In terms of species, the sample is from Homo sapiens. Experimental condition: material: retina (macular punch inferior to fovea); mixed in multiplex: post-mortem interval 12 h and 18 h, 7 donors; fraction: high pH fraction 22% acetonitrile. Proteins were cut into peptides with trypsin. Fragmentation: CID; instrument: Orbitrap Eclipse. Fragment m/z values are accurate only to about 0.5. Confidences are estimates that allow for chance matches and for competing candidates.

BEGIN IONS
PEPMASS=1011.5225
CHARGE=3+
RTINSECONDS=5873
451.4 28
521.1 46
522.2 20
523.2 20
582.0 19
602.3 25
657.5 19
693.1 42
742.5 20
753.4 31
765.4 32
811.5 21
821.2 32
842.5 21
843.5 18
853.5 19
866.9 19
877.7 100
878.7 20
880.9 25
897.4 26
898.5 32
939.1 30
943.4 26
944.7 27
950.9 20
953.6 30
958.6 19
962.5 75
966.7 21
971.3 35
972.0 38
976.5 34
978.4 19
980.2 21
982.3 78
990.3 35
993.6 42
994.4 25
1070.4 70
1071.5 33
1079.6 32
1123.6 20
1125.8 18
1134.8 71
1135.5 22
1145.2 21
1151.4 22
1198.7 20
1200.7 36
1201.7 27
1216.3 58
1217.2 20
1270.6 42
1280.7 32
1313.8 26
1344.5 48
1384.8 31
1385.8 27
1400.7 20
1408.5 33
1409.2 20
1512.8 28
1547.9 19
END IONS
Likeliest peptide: (tmtpro)-GPLGLTDLELAQQLQQEEYQQQQA, probable
Modified residues: a TMTpro tag on the N-terminus; Chemical formula: C125[13C]7H211N33[15N]2O46; Calculated monoisotopic mass: 3031.5423 Da; Error: +1.1 ppm; Explained intensity: 37%; Bond coverage: 14 of 23; Protein match: Ubiquitin carboxyl-terminal hydrolase MINDY-1 (MINDY1, Q8N5J2); Location: 406-429; Taxon: Homo sapiens; Termini: one end was not made by the enzyme; Residues whose order the peaks leave open: G1-L5, T6-D7, L8-E9, Q16-E17, Q23-A24
Ions assigned: {"y5": 602.3, "b10++": 657.5, "b5": 742.5, "y6": 765.4, "b13++": 821.2, "b14++": 877.7, "b7": 958.6, "b17++": 1070.4, "b18-H2O++": 1125.8, "b18++": 1134.8, "y9": 1151.4, "b9": 1200.7, "b9 M+1": 1201.7, "b19++": 1216.3, "b10": 1313.8, "b21++": 1344.5, "b11": 1384.8, "b11 M+1": 1385.8, "b22++": 1408.5, "b12": 1512.8}